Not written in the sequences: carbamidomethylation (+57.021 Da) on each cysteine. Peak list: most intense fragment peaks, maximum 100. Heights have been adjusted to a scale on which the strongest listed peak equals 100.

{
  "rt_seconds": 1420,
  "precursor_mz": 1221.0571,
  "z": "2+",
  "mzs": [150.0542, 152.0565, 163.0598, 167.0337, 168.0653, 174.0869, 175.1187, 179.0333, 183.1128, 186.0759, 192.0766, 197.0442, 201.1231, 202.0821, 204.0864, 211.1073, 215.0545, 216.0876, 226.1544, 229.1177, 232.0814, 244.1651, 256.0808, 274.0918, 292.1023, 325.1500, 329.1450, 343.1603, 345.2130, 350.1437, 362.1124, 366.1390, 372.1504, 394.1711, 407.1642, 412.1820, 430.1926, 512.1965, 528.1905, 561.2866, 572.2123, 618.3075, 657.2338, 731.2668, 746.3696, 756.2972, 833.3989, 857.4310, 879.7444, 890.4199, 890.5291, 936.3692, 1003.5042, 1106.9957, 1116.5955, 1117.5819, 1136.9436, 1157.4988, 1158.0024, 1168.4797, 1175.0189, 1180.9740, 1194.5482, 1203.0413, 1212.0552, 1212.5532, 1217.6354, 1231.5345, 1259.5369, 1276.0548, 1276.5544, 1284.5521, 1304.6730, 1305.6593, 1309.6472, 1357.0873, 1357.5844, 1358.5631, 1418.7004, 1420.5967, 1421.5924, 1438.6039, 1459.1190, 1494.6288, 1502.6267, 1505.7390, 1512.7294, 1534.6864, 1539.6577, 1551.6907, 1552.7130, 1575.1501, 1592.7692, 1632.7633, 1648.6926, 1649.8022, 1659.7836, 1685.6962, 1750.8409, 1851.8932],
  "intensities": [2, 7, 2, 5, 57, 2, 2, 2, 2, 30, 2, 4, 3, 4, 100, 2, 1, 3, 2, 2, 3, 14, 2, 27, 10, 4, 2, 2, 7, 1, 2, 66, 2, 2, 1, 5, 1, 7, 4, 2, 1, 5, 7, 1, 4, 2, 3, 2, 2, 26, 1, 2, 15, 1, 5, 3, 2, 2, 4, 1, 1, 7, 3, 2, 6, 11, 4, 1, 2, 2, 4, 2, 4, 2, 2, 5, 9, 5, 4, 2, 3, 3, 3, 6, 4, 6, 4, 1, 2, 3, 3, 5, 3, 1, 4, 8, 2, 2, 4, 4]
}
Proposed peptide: EVNSCTTGSSNSTIIGSQGSETPK - 99%
Molecular formula: C96H161N29O43S | Monoisotopic mass: 2440.1024 Da | Error: -1.1 ppm | Explained intensity: 27% | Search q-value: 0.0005 | Stretches of unproven order: E1-V2, S20-E21, P23-K24
Interpreted peaks: 244.1651: y2; 345.2130: y3; 561.2866: y5; 618.3075: y6; 746.3696: y7; 833.3989: y8; 890.4199: y9; 1003.5042: y10; 1116.5955: y11; 1217.6354: y12; 1304.6730: y13; 1418.7004: y14; 1505.7390: y15; 1592.7692: y16; 1649.8022: y17; 1750.8409: y18; 1851.8932: y19; 1106.9957: y22++; 229.1177: b2; 343.1603: b3; 430.1926: b4; 936.3692: b9; 1438.6039: b14; 1551.6907: b15; 226.1544: y2-H2O; 1632.7633: y17-NH3; 211.1073: b2-H2O; 325.1500: b3-H2O; 412.1820: b4-H2O; 572.2123: b5-H2O; 1420.5967: b14-H2O; 1421.5924: b14-NH3; 201.1231: a2; 1212.0552: precursor-H2O++; 1212.5532: precursor-NH3++; 362.1124: int(NSC)

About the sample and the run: Proteins were proteolysed with trypsin. Fragmentation method: HCD.